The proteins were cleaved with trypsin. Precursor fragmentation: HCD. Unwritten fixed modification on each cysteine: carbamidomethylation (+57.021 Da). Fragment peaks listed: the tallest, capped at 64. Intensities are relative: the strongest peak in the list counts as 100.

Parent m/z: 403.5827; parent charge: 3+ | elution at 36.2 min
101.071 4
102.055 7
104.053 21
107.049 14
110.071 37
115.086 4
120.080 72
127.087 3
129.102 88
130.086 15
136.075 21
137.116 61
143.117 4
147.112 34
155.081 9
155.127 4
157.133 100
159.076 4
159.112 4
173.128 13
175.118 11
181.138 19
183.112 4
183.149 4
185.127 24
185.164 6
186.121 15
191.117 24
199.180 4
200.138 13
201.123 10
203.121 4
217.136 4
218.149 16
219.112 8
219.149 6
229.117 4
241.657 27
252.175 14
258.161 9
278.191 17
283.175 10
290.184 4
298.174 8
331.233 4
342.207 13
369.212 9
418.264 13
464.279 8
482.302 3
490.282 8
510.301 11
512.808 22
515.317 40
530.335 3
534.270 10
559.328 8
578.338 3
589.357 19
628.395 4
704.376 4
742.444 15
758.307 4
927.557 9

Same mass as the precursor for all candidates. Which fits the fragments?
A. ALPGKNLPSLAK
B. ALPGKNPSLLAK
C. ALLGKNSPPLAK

Candidate A: ALPGKNLPSLAK. A count of matched b and y ions gives 12 for A, 9 for B and 5 for C.

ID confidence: 99%
Peak identities: a(2) 157.133 | y(1)-H2O 129.102 | y(5) 515.317 | y(1) 147.112 | b(2) 185.127 | y(10)++ 512.808 | y(2) 218.149 | y(7) 742.444 | y(1)-NH3 130.086 | y(10)+++ 342.207 | y(4) 418.264 | y(2)-H2O 200.138 | internal PGKNL 510.301 | y(2)-NH3 201.123 | internal PGK 283.175 | y(9) 927.557 | y(5)++ 258.161 | internal PSLA 369.212 | y(9)++ 464.279 | internal LPS 298.174 | y(6) 628.395 | y(3) 331.233